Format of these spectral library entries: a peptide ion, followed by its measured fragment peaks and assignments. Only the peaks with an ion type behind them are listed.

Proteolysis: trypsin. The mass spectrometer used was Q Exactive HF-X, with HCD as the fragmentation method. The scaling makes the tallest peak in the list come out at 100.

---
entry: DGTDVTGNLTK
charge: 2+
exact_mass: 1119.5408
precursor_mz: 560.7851
productMz: [129.104,130.088,145.063,147.115,173.058,187.147,199.074,201.126,215.141,217.085,246.111,248.164,256.096,273.123,274.106,361.249,371.124,386.207,389.135,465.755,475.292,494.265,532.316,551.781,615.348,633.365,732.435,847.463,948.514]
abundance: [19,10,7,20,20,5,9,5,4,12,8,22,15,8,19,7,22,6,23,7,5,5,37,9,4,100,41,41,4]
ion: ["y1-H2O","y1-NH3","a2","y1","b2","internal-LT-CO","internal-TD-H2O","internal-VT","internal-LT","internal-TD","a3","y2","b3-H2O","internal-TGN","b3","y3","b4-H2O","internal-TGNL","b4","y9-H2O^2+","y4","y10-H2O^2+","y5","prec-H2O^2+","y6-H2O","y6","y7","y8","y9"]
Chance of being right: 0.99

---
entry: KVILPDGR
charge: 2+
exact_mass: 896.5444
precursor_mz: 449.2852
productMz: [158.094,175.122,211.146,228.174,232.143,427.200,444.226,557.311,670.398,769.468]
abundance: [10,64,11,10,69,11,47,37,100,37]
ion: ["y1-NH3","y1","b2-NH3","b2","y2","y4-NH3","y4","y5","y6","y7"]
Chance of being right: 0.99

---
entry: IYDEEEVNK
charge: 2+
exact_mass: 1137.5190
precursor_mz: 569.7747
productMz: [102.056,129.104,130.088,136.078,147.115,249.163,261.159,277.158,279.100,360.229,489.276,503.166,513.232,618.318,747.367,844.382,862.391,1025.457]
abundance: [6,29,6,100,17,87,19,14,8,10,9,12,9,12,11,5,78,33]
ion: ["E immonium","y1-H2O","y1-NH3","Y immonium","y1","a2","y2","b2","internal-YD","y3","y4","internal-DEEE","y8^2+","y5","y6","y7-H2O","y7","y8"]
Chance of being right: 0.99

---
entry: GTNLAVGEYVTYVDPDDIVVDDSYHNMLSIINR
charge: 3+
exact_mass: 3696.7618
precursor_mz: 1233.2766
productMz: [173.131,175.121,201.126,228.137,273.122,289.165,299.175,358.214,386.209,402.251,439.233,440.215,457.249,538.308,539.291,556.318,602.371,715.449,742.380,888.434,905.441,960.542,1004.504,1097.601,1108.552,1166.066,1215.605,1297.128,1347.655,1367.675,1397.187,1462.715,1478.710,1571.746,1577.760,1621.274,1676.806]
abundance: [11,13,23,11,24,10,10,13,18,14,12,21,43,21,22,38,20,10,13,16,14,17,11,15,100,35,29,21,49,17,27,13,17,31,18,12,11]
ion: ["internal-VT-CO","y1","internal-VT","internal-NL","b3","y2","internal-NLA","a4","b4","y3","b5-H2O","b5-NH3","b5","b6-H2O","b6-NH3","b6","y5","y6","b8","y15^2+","b9","y8","b10","y9","y19^2+","y20^2+","y21^2+","y22^2+","y23^2+","b13","y24^2+","y12","y25^2+","y27^2+","y13","y28^2+","y14"]
Chance of being right: 0.99

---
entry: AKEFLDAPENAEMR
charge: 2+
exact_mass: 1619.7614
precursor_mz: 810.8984
productMz: [175.121,183.115,200.142,249.126,277.122,306.163,311.175,329.186,372.198,390.208,435.207,448.262,459.227,476.257,505.237,506.246,518.305,561.346,589.341,620.291,686.360,704.369,749.331,801.890,802.381,829.361,846.387,917.426,1032.454,1145.538,1292.609,1403.635,1421.653]
abundance: [13,7,50,4,9,19,15,35,4,6,4,7,4,18,5,5,6,9,21,9,6,19,4,7,8,3,100,74,82,42,38,4,34]
ion: ["y1","b2-NH3","b2","internal-EF-CO","internal-EF","y2","b3-H2O","b3","internal-EFL-H2O","internal-EFL","y3","a4","b4-NH3","b4","internal-EFLD","y4","internal-KEFL","a5","b5","y5","b6-H2O","b6","y6","prec-H2O^2+","prec-NH3^2+","y7-NH3","y7","y8","y9","y10","y11","y12-H2O","y12"]
Chance of being right: 0.99